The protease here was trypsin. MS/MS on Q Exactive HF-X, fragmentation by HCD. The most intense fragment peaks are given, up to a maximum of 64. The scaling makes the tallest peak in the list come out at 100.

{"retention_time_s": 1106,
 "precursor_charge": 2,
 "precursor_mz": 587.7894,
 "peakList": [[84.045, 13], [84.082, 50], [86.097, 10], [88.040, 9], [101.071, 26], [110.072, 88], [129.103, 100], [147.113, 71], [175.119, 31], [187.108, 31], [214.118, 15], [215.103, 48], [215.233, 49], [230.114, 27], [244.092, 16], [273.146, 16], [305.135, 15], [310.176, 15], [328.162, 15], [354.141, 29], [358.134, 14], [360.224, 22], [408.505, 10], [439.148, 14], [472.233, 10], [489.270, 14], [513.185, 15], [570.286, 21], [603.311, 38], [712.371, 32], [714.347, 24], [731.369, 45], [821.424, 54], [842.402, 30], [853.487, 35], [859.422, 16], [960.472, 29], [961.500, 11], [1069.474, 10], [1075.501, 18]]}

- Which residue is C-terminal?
  Lysine, i.e. K.

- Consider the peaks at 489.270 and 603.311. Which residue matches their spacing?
  The match is asparagine (N): gap 114.041, residue mass 114.043.

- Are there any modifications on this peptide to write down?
  No reportable modification.

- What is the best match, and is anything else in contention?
    VDTQQNENVK	99%

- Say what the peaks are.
  129.103 y_1-H2O, 147.113 y_1, 84.082 imm(K-NH3), 215.103 b_2, 731.369 y_6, 603.311 y_5, 187.108 a_2, 842.402 y_7-NH3, 960.472 y_8, 101.071 imm(Q), 714.347 y_6-NH3, 360.224 y_3, 1075.501 y_9, 859.422 y_7, 358.134 int. NEN, 489.270 y_4, 84.045 imm(E-H2O), 472.233 y_4-NH3, 88.040 imm(D)

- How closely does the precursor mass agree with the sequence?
  Calc. m/z 587.7886, error +1.4 ppm.

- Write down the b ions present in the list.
  b2.

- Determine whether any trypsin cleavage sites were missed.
  None were missed.

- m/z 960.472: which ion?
  The peak at m/z 960.472 belongs to y_8, i.e. the last 8 residues (TQQNENVK), charge 1+.